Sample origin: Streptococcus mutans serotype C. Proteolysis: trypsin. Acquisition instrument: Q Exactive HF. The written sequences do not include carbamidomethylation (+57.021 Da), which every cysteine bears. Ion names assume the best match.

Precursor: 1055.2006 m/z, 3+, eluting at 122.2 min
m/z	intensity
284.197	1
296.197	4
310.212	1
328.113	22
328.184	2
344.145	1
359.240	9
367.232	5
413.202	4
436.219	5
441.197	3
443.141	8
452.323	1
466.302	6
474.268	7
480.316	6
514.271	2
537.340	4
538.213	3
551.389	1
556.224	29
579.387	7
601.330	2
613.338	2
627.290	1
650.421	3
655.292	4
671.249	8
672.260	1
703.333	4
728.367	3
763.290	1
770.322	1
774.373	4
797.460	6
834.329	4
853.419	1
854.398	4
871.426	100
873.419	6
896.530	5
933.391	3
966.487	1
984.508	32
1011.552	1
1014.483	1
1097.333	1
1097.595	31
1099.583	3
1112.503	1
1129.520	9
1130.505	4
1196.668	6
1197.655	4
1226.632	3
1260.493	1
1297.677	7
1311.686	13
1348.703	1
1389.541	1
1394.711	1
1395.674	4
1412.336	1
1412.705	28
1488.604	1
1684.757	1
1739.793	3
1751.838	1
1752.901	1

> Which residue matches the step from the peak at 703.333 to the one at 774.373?
Gap 71.040: alanine (A), residue mass 71.037.

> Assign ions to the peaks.
m/z 359.240: y3
m/z 474.268: y4
m/z 703.333: y6
m/z 774.373: y7
m/z 871.426: y8
m/z 436.219: y8++
m/z 984.508: y9
m/z 1097.595: y10
m/z 1196.668: y11
m/z 1311.686: y12
m/z 284.197: b3
m/z 480.316: b5
m/z 579.387: b6
m/z 650.421: b7
m/z 797.460: b8
m/z 896.530: b9
m/z 1011.552: b10
m/z 1226.632: b12
m/z 1297.677: b13
m/z 1412.705: b14
m/z 1739.793: b17
m/z 853.419: y8-H2O
m/z 854.398: y8-NH3
m/z 966.487: y9-H2O
m/z 1348.703: b14-CH4SO
m/z 1394.711: b14-H2O
m/z 1395.674: b14-NH3
m/z 452.323: a5
m/z 551.389: a6
m/z 296.197: internal PVV
m/z 310.212: internal IPV
m/z 328.113: internal DPD
m/z 328.184: internal IDV
m/z 344.145: internal DDI
m/z 367.232: internal GIPV
m/z 441.197: internal PDDI
m/z 443.141: internal DPDD
m/z 514.271: internal PVVAM(+15.99)
m/z 556.224: internal PDDID
m/z 613.338: internal PVVAM(+15.99)V
m/z 655.292: internal PDDIDV

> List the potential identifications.
LGIPVVAM(+15.99)VDTNADPDDIDVIIPANDDAIR - 0.99

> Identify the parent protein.
Small ribosomal subunit protein uS2 (rpsB, Q8DS11), residues 179 to 208.

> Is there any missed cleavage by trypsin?
Zero.

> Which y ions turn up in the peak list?
y3, y4, y6, y7, y8, y9, y10, y11 and y12.

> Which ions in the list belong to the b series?
b3, b5, b6, b7, b8, b9, b10, b12, b13, b14 and b17.